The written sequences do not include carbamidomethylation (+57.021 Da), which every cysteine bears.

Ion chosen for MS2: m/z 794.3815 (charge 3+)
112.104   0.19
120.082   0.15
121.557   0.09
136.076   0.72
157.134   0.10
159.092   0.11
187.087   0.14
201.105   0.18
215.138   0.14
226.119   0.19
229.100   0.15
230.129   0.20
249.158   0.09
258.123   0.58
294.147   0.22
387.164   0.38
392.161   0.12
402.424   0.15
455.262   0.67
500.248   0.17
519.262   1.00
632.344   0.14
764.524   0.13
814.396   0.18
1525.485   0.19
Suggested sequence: AWEILAEDAPMYIMDIPQM[+15.9949]K [highly likely, 90%]
Elemental formula: C107H165N23O32S3 | Precursor mass error: +3.1 ppm | Intensity explained: 76% | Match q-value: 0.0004 | Protein: (R)-2-hydroxyglutaryl-CoA dehydratase subunit beta (TPE_0431, S5ZK33) | Location: 144-163 | Observed mass: 2380.123 Da | Order not shown by the fragments: A1-W2, L5-D15, P17-Q18, M19-K20
What each peak is: 136.08: imm(Y) | 159.09: imm(W) | 201.11: int(PM-CO) | 226.12: int(PQ) | 229.10: int(PM) | 230.13: a2 | 258.12: b2 | 294.15: y2 | 387.16: b3 | 392.16: int(PMY) | 455.26: y4-CH4SO | 500.25: b4 | 519.26: y4 | 632.34: y5

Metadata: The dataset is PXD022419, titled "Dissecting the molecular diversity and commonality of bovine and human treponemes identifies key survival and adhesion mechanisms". Conditions of this sample: organism: Treponema pedis; material: cell pellet. The proteins had been digested by trypsin. MS used: Q Exactive.